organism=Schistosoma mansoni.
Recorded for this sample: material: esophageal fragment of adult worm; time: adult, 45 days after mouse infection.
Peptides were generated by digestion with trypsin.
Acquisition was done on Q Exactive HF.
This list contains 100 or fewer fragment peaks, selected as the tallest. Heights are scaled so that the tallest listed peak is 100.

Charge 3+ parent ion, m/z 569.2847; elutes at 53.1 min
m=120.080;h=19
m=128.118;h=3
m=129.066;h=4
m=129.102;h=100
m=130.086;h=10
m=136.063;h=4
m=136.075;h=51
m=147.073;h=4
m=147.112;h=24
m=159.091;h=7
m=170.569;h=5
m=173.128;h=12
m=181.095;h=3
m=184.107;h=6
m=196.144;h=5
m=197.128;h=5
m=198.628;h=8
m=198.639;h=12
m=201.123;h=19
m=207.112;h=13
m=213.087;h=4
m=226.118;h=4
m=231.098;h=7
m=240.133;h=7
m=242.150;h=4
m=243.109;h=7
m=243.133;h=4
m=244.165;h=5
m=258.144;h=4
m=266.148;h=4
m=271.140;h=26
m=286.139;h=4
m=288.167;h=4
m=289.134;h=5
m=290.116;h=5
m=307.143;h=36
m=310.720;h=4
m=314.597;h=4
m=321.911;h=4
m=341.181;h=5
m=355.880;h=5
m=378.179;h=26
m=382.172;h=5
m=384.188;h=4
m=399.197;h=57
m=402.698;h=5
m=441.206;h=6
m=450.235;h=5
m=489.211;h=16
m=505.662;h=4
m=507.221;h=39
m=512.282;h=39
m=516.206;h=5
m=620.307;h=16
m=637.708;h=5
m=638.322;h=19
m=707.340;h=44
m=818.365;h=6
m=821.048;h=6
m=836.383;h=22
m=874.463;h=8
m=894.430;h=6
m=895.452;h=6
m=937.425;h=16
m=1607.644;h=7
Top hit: (cam)-VNQIGSLTESIEAC(cam)K
P(correct): 75%
Measured neutral mass: 1704.832 Da
Annotated peaks:
129.102: a1
399.197: b3
707.340: y6
507.221: y4
512.282: b4
307.143: y2
378.179: y3
271.140: b2
147.112: y1
836.383: y7
638.322: b6-H2O
201.123: internal-SL
937.425: y8
489.211: y4-H2O
620.307: y5
173.128: internal-SL-CO
130.086: y1-NH3
240.133: internal-IGS-H2O
243.109: internal-NQ
231.098: internal-TE
818.365: y7-H2O
290.116: y2-NH3
382.172: b3-NH3
289.134: y2-H2O
213.087: internal-TE-H2O
258.144: internal-IGS
243.133: internal-IE
242.150: internal-QI